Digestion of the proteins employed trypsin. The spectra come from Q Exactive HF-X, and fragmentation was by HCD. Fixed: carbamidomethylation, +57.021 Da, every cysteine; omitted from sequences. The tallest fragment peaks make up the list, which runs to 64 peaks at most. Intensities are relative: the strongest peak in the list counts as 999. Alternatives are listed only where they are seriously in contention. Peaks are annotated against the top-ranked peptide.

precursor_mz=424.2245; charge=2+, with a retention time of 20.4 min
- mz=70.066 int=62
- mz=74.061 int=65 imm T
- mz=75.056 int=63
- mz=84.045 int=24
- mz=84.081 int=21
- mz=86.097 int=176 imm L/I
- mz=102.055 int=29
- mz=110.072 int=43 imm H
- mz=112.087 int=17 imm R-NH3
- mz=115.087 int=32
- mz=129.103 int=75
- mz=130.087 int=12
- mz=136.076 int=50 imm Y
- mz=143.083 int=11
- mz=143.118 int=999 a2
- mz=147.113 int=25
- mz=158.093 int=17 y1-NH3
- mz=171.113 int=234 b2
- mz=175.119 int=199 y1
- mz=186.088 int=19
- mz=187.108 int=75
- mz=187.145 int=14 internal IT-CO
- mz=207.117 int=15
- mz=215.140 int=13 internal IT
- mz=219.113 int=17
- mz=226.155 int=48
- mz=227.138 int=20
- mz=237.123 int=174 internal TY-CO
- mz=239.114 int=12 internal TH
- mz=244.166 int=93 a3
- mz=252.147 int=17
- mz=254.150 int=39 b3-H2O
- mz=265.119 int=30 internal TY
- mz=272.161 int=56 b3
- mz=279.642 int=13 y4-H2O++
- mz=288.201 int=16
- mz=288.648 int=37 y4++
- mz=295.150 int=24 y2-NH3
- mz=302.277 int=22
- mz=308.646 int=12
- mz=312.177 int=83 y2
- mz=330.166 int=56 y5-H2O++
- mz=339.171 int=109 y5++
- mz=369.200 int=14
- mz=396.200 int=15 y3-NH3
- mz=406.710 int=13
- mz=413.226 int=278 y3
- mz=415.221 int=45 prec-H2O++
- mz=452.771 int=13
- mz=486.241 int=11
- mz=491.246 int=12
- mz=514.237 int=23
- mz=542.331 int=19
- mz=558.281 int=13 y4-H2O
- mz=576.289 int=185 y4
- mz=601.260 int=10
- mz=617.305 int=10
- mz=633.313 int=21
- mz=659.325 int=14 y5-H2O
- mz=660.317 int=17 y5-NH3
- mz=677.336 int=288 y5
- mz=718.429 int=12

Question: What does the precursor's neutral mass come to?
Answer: 846.434 Da, obtained as 2 × (m/z − 1.00728).

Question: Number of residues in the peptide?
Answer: The peptide has 7 residues.

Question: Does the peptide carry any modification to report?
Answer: No reportable modification.

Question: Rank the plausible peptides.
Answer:
* GITYTHR - almost certain

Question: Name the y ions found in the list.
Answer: y1, y2, y3, y4 and y5.